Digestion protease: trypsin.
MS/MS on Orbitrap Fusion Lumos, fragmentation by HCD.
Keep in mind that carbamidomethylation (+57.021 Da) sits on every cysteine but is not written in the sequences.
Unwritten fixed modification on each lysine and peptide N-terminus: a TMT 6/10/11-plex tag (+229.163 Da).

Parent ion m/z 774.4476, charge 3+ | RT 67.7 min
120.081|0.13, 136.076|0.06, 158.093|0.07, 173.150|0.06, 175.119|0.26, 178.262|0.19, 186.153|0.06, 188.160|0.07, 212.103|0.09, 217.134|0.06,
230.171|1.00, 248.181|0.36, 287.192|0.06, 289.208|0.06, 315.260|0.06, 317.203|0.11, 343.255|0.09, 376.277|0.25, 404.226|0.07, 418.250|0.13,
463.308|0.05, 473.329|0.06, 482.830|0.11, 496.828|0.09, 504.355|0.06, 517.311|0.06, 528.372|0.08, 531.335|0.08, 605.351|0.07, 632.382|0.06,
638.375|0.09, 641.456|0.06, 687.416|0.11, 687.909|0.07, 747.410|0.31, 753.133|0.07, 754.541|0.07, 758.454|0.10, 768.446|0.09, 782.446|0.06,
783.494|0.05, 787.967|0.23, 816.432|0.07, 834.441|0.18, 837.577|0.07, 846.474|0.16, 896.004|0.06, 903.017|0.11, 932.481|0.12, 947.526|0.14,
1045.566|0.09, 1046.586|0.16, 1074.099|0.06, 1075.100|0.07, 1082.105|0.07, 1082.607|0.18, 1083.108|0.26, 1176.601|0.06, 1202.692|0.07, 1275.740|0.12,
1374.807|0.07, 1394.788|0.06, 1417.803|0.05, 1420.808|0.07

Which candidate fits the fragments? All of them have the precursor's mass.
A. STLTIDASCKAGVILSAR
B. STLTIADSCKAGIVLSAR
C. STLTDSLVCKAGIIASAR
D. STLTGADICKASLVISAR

Answer: C (STLTDSLVCKAGIIASAR). Count the b and y ions that match: 7 for A, 7 for B, 22 for C and 7 for D.

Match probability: 99%
What each peak is:
ion	m/z
y1	175.119
y4	404.226
y5	517.311
y7	687.416
y8	758.454
y10	1275.740
y10^2+	638.375
y11	1374.807
y11^2+	687.909
y13^2+	787.967
y15^2+	896.004
b1	317.203
b2	418.250
b3	531.335
b4	632.382
b5	747.410
b6	834.441
b7	947.526
b8	1046.586
b10^2+	782.446
b12^2+	846.474
b13^2+	903.017
y1-NH3	158.093
b6-H2O	816.432
a1	289.208
p-H2O^3+	768.446
whole tag	230.171